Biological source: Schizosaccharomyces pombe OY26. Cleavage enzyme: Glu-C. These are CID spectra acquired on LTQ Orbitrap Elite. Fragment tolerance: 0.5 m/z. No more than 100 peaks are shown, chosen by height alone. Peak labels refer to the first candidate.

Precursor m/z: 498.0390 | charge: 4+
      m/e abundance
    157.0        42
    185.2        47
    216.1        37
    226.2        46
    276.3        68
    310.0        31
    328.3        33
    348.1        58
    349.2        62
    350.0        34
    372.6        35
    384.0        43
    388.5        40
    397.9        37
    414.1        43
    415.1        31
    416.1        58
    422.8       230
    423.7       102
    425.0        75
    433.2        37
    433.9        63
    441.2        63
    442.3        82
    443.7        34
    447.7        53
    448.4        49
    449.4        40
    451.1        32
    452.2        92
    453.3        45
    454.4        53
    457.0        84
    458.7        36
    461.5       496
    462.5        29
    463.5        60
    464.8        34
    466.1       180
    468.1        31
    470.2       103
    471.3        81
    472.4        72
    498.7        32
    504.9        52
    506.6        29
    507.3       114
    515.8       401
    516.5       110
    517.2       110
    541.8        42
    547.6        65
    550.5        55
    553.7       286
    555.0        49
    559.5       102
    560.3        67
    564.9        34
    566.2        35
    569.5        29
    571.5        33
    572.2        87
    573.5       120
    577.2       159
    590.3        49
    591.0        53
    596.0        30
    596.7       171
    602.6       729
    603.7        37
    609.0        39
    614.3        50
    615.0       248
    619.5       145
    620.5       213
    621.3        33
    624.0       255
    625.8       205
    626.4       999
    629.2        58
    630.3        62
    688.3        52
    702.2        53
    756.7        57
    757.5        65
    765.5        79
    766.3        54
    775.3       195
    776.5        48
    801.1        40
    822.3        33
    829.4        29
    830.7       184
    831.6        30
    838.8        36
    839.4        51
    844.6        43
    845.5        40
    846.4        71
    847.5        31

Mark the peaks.
619.5 [y5], 515.8 [y9 2+], 624.0 [y11 2+ +TD], 775.3 [y14 2+ +SSK], 517.2 [y14 3+], 602.6 [y16 3+ +KQ], 626.4 [y17 3+ +A], 185.2 [b2 +IA], 441.2 [b4 +KQ], 572.2 [b16 3+], 422.8 [b8 2+ or y7 2+], 573.5 [y10 2+ or b11 2+], 615.0 [y11-H2O 2+ or b17 3+]

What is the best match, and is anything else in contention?
IAKQSSKTDVSPKKSKKE - confident

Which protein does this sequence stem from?
Protein gar2 (gar2, P41891), residues 40 to 57.

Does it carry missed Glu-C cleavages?
No, none.

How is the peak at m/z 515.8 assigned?
The m/z 515.8 peak is y9 2+, meaning the last 9 residues (VSPKKSKKE), charge 2+.